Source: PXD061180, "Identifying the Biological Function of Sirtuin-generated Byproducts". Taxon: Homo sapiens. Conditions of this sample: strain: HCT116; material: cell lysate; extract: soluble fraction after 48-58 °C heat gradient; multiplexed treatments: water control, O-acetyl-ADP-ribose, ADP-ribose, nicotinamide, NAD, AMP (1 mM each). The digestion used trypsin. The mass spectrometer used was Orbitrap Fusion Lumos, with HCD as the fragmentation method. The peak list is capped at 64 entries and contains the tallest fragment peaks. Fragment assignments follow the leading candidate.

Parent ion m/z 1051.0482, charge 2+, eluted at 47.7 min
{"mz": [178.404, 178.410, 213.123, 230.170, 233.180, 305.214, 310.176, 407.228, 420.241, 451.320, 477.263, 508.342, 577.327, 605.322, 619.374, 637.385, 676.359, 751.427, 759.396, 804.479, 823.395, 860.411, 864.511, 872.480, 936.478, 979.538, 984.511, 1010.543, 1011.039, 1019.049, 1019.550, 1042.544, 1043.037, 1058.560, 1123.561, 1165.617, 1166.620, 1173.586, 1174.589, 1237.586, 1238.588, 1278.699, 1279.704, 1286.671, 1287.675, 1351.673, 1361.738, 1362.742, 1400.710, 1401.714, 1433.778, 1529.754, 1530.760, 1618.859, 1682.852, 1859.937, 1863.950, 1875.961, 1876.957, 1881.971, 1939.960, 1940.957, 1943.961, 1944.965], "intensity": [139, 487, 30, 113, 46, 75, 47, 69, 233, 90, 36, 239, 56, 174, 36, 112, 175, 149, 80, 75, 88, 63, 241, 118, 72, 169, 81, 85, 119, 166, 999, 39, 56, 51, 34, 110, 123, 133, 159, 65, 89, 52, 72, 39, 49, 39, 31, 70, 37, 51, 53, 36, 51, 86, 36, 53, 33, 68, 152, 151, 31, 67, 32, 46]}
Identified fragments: 451.320 = y1+ +K(+304.21), 508.342 = y2+ +G, 637.385 = y3+ +E, 751.427 = y4+ +N, 864.511 = y5+ +L, 979.538 = y6+ +D, 1165.617 = y7+ +W, 1278.699 = y8+ +L, 420.241 = b1+ +(+304.21)-D, 477.263 = b2+ +G, 605.322 = b3+ +Q, 676.359 = b4+ +A, 823.395 = b5+ +M(+15.99), 936.478 = b6+ +L, 1237.586 = b8+ +WD, 619.374 = y3-H2O+, 1361.738 = y9-CH4SO+, 759.396 = b5-CH4SO+, 872.480 = b6-CH4SO+, 1058.560 = b7-CH4SO+, 1173.586 = b8-CH4SO+, 1286.671 = b9-CH4SO+, 1400.710 = b10-CH4SO+, 1529.754 = b11-CH4SO+, 577.327 = a3+, 1019.049 = p-CH4SO++, 1042.544 = p-NH3++, 305.214 = intact tag, 1043.037 = p-NH3++ M+1, 1166.620 = y7+ M+1, 1174.589 = b8-CH4SO+ M+1, 1238.588 = b8+ M+1, 1279.704 = y8+ M+1, 1287.675 = b9-CH4SO+ M+1, 1401.714 = b10-CH4SO+ M+1, 1530.760 = b11-CH4SO+ M+1
Sequence: (+304.21)-DGQAM(+15.99)LWDLNEGK(+304.21) - high
Chemical formula: C79[13C]14H147N19[15N]4O29S
Calculated monoisotopic mass: 2100.0807 Da
Precursor mass error: +0.6 ppm
Bonds covered: 12 of 12
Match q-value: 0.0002
Protein's organism: Homo sapiens